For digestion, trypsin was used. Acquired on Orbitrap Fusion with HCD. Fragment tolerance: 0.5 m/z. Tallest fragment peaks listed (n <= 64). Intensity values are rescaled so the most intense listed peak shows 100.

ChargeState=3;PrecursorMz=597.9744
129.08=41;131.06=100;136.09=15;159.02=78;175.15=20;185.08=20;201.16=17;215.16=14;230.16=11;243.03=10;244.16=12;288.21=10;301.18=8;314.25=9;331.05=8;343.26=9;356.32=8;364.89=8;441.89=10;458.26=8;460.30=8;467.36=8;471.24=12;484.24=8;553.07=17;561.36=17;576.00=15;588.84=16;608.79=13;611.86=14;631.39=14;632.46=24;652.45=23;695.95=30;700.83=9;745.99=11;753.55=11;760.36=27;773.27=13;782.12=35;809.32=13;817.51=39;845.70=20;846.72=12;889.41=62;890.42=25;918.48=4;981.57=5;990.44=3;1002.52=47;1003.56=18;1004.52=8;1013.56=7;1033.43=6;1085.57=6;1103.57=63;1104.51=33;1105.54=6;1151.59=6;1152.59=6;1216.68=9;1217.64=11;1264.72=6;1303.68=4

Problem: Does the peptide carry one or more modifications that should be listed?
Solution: No.

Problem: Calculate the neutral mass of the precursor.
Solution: Multiplying (m/z − 1.00728) by 3 gives a neutral mass of 1790.901 Da.

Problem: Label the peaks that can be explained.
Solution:
* 131.06 = a2
* 159.02 = b2
* 175.15 = y1
* 230.16 = b3
* 288.21 = y2
* 608.79 = y10^2
* 631.39 = y5
* 652.45 = y11^2
* 695.95 = y12^2
* 753.55 = y13^2
* 760.36 = y6
* 782.12 = y14^2
* 809.32 = b16^2
* 817.51 = y15^2
* 889.41 = y7
* 890.42 = y7+i
* 1002.52 = y8
* 1003.56 = y8+i
* 1085.57 = y9-H2O
* 1103.57 = y9
* 1104.51 = y9+i
* 1216.68 = y10
* 1303.68 = y11

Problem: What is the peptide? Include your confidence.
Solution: SAAGDSSLTIEETNKLR
Chance of being right: 0.99

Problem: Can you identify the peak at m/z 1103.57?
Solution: What appears at m/z 1103.57 is y9, namely the last 9 residues (TIEETNKLR), charge 1+.

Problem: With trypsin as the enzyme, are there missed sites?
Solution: 1 altogether: after K15.